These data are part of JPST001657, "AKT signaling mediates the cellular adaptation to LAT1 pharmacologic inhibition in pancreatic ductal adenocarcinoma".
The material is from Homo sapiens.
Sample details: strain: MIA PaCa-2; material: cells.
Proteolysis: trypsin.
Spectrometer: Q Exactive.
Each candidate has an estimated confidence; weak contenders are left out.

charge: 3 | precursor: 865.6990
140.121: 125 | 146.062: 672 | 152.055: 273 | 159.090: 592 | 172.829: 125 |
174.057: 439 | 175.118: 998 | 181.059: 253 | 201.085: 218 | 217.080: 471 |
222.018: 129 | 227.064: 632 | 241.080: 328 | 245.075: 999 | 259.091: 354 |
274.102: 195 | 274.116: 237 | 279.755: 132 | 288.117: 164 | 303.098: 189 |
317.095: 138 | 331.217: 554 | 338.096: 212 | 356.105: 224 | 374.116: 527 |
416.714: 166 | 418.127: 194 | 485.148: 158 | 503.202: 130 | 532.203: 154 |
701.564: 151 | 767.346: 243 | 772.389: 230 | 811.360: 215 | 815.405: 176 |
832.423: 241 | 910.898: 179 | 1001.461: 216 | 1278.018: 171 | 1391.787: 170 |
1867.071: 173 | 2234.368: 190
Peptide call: [Acetyl]-MEDEEVAESWEEAADSGEIDRR
How sure: very likely
Elemental formula: C105H159N29O46S | Precursor error: +1.4 ppm | Explained intensity: 48% | Organism: Homo sapiens | Precursor neutral mass: 2594.075 Da
Labelled peaks: {"y1": 175.118, "y2": 331.217, "y7": 832.423, "y7^2": 416.714, "y13^2": 767.346, "y16^2": 910.898, "b1": 174.057, "b2": 303.098, "b3": 418.127, "y9-NH3": 1001.461, "a1": 146.062, "internal ADS": 274.102, "internal AES": 288.117, "internal EDE-H2O": 356.105, "internal EDE": 374.116, "internal ESWE": 532.203, "imm. W": 159.090}